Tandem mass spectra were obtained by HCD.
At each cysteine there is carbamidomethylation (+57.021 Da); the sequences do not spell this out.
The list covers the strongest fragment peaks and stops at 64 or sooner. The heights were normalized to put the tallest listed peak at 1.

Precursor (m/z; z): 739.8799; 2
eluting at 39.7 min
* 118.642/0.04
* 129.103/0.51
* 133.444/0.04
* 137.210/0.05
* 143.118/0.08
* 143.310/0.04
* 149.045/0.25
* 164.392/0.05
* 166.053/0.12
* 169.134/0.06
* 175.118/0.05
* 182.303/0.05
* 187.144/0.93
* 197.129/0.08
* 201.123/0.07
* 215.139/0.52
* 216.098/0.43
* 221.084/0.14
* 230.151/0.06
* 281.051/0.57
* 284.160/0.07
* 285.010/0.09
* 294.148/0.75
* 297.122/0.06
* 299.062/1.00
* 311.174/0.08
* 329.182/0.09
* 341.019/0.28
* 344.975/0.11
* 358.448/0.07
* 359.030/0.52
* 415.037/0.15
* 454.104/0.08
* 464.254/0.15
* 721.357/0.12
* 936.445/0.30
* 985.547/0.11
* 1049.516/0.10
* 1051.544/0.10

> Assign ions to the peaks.
y1 (166.053), a2 (187.144), b2-18 (197.129), b2 (215.139), y2-64 (230.151), b3-18 (284.160), y2 (294.148), internal LSQ-18 (311.174), internal LSQ (329.182), y4 (464.254), y6 (721.357), y8 (936.445)

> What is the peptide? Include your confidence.
TLSQLSQQEGIKM(+15.99)
ID confidence: 0.99

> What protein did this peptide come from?
TGF-beta receptor type-1 (TGFBR1, P36897), residues 491 to 503.

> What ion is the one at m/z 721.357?
What appears at m/z 721.357 is y6, namely the last 6 residues (QEGIKM), charge 1+.

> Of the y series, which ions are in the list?
y1, y2, y4, y6 and y8.